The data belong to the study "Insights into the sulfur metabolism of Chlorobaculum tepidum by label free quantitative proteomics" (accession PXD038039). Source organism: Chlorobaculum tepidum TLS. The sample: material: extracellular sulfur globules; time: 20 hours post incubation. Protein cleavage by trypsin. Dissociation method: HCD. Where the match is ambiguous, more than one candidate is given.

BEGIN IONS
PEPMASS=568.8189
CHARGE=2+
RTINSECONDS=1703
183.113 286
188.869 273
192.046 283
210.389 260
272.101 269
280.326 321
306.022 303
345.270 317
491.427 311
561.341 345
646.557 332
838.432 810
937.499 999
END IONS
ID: AKVTELYGQK [0.60]; or something else [0.40]
Observed mass: 1135.623 Da
Annotation:
* 937.499 = y8
* 838.432 = y7
* 183.113 = b2-NH3